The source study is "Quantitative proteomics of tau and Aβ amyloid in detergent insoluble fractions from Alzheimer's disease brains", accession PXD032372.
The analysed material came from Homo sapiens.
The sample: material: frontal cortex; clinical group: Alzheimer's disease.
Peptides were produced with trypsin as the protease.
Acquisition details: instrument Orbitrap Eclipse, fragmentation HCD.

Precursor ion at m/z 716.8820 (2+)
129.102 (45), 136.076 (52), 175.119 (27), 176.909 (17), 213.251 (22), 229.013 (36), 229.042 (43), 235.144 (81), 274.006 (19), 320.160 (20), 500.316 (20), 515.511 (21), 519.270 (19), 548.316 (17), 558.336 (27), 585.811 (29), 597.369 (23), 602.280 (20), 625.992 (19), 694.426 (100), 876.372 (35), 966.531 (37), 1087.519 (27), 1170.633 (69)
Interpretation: YVGFGNTPPPQKK - 0.99
Formula: C67H101N17O18 | Monoisotopic mass: 1431.7510 Da | Bonds covered: 6 of 12 | Protein: ADP-ribosylation factor GTPase-activating protein 1 (ARFGAP1, Q8N6T3) | Location: 183-195 | Species: Homo sapiens | Residues whose order the peaks leave open: Y1-V2, G5-T7, P10-K13
Annotation:
129.102 45 y1-18
136.076 52 immonium Y
175.119 27 ?
176.909 17 ?
213.251 22 ?
229.013 36 ?
229.042 43 ?
235.144 81 a2
274.006 19 ?
320.160 20 b3
500.316 20 y4
515.511 21 ?
519.270 19 ?
548.316 17 PPPQK internal
558.336 27 ?
585.811 29 y11^2+
597.369 23 y5
602.280 20 ?
625.992 19 ?
694.426 100 y6
876.372 35 ?
966.531 37 y9
1087.519 27 ?
1170.633 69 y11